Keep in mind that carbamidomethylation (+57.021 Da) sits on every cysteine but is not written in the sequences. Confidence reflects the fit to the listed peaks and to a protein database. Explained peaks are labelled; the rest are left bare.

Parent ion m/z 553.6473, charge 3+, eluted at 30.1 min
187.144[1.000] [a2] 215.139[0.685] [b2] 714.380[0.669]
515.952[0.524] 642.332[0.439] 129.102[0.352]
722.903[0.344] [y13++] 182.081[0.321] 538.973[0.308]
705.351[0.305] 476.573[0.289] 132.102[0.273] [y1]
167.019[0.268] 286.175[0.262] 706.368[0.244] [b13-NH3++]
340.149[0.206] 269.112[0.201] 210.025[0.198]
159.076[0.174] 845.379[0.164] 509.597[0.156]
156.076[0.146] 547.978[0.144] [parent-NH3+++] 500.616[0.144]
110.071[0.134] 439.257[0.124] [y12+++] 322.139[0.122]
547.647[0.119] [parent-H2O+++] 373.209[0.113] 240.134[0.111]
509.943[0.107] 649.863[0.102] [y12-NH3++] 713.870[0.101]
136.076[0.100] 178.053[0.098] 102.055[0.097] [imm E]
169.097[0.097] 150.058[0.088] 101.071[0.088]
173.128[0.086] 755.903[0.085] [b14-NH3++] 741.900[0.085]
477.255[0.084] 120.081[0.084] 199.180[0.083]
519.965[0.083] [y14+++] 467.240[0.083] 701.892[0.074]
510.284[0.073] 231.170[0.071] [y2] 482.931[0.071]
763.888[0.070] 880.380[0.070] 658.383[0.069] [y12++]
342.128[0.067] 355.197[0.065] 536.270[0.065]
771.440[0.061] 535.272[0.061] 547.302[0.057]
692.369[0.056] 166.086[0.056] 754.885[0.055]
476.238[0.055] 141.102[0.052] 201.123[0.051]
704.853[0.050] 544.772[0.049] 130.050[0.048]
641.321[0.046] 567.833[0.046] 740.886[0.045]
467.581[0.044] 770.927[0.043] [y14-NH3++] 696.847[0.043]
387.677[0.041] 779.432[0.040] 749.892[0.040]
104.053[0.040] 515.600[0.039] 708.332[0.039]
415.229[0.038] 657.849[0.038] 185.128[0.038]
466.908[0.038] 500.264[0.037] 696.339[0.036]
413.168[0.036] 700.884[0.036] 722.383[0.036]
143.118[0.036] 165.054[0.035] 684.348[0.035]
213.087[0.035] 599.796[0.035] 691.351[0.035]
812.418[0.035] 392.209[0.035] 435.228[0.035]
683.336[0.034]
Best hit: TIESTRVRGRTGNVL
Estimated probability: 90%
Mods: none | Elemental formula: C68H123N25O23 | Explained intensity: 28% | Backbone bonds with an ion: 5 of 14 | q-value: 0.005 | Protein: Cytoplasmic dynein 1 heavy chain 1 (DYNC1H1, Q14204) | Species: Homo sapiens | Neutral mass: 1657.920 Da | Order taken from the database: S4-N13

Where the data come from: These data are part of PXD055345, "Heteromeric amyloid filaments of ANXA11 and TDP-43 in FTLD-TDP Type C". The material is from Homo sapiens. Experimental condition: material: prefrontal cortex, sarkosyl-insoluble filament extract; clinical group: FTLD-TDP type C; extract: sarkosyl-insoluble, chymotrypsin digest; fraction: 1. Peptides were produced with chymotrypsin as the protease. These are HCD spectra acquired on Q Exactive Plus.